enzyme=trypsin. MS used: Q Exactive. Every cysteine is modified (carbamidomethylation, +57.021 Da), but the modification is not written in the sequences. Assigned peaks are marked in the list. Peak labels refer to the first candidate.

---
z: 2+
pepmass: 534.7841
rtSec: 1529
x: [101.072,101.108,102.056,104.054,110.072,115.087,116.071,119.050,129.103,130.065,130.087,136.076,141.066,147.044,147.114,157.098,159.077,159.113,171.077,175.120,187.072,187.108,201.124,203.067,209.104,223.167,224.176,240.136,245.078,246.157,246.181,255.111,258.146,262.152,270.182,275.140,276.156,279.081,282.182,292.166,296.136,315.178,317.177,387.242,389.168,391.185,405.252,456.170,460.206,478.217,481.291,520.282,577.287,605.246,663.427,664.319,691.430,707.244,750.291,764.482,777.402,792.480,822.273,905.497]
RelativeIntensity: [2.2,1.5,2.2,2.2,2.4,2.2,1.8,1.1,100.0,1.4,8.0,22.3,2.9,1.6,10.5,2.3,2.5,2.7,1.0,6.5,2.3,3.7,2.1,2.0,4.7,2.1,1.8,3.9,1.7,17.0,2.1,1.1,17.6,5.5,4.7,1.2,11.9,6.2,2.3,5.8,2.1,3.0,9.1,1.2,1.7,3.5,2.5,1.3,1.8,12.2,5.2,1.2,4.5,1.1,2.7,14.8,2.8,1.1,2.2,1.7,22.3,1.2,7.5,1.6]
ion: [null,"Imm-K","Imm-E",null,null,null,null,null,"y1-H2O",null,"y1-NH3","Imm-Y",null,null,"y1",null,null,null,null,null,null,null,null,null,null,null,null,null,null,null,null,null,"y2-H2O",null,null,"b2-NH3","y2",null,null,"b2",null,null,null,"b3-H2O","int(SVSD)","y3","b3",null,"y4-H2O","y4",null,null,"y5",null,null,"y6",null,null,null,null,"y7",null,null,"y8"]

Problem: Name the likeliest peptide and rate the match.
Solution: YKLSVSDEK
Confidence: 99%

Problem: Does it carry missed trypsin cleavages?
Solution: Cleavage did not occur after K2; the total is 1.

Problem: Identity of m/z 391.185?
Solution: The peak at m/z 391.185 is assigned to y3, which represents the last 3 residues (DEK), charge 1+.

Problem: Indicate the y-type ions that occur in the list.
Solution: y1, y2, y3, y4, y5, y6, y7 and y8.